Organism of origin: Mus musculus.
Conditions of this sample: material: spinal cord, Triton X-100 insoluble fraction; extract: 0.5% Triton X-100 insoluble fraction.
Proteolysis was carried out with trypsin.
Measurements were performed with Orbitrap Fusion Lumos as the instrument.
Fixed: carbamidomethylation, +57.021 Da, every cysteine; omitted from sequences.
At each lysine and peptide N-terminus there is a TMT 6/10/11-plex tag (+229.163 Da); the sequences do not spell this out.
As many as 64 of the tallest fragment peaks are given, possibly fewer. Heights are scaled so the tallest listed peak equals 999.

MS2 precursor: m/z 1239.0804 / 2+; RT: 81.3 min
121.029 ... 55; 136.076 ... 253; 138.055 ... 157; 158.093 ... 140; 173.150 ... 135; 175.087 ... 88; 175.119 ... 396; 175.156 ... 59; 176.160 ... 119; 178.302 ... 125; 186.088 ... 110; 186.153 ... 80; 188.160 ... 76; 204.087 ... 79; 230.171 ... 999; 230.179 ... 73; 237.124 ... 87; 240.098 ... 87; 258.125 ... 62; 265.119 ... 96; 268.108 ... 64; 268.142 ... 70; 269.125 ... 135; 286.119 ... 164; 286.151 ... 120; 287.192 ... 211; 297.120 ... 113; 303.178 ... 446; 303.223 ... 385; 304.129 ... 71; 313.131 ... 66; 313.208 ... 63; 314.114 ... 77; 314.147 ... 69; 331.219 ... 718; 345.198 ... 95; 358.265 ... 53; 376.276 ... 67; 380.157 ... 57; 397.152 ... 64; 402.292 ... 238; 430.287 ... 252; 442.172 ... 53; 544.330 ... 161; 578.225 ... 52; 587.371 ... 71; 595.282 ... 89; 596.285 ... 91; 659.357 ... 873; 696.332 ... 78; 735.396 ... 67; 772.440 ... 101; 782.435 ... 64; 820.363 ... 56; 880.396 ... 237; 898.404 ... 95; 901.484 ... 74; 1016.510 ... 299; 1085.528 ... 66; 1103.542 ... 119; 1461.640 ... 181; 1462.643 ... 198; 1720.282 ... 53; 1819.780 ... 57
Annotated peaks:
175.119  y1
303.178  y2
595.282  y4
696.332  y5
898.404  y6
1461.640  y11
331.219  b1
430.287  b2
544.330  b3
659.357  b4
772.440  b5
901.484  b6
1016.510  b7
1103.542  b8
158.093  y1-NH3
286.151  y2-NH3
880.396  y6-H2O
1085.528  b8-H2O
303.223  a1
402.292  a2
186.088  internal GQ
237.124  internal TY-CO
265.119  internal TY
286.119  internal W(+15.99)T-H2O
304.129  internal W(+15.99)T
314.147  internal GQQ
136.076  imm Y
230.171  tag ion
1462.643  y11 isotope
Putative peptide: TVNDLEDSYGQQW(+15.99)TYEQR - fairly high
Mods: oxidation on W13
Molecular formula: C104[13C]4H158N27[15N]O39
Error: +4.7 ppm
Explained intensity: 71%
Bond coverage: 13 of 17
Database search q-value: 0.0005
Species: Mus musculus
Precursor neutral mass: 2476.146 Da
Order not fixed by the main ion series: Y9-Q12, Y15-E16